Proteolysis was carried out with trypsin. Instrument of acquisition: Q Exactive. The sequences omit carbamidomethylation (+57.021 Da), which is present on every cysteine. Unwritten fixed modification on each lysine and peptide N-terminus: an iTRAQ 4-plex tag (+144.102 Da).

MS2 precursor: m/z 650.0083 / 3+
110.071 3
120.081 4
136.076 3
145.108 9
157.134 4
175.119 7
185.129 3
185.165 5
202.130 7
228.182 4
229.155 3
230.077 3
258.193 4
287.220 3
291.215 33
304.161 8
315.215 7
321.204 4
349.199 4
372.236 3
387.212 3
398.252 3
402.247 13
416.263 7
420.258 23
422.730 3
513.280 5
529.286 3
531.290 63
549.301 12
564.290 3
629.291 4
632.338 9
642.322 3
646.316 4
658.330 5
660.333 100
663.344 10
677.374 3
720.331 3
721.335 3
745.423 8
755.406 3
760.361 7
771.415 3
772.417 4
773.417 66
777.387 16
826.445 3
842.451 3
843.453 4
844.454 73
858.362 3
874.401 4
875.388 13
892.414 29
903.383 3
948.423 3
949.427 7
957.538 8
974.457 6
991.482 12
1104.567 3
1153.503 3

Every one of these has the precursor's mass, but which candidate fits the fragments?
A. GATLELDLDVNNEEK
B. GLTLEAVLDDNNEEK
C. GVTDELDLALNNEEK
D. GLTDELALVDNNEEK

D fits best.

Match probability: 99%
Labelled peaks:
291.215	y1+
420.258	y2+
549.301	y3+
663.344	y4+
777.387	y5+
892.414	y6+
991.482	y7+
1104.567	y8+
202.130	b1+
315.215	b2+
416.263	b3+
531.290	b4+
660.333	b5+
773.417	b6+
844.454	b7+
957.538	b8+
402.247	y2-H2O+
646.316	y4-NH3+
760.361	y5-NH3+
874.401	y6-H2O+
875.388	y6-NH3+
974.457	y7-NH3+
398.252	b3-H2O+
513.280	b4-H2O+
642.322	b5-H2O+
755.406	b6-H2O+
826.445	b7-H2O+
287.220	a2+
632.338	a5+
745.423	a6+
157.134	internal-LA-CO
185.129	internal-LA
230.077	internal-DN
145.108	tag ion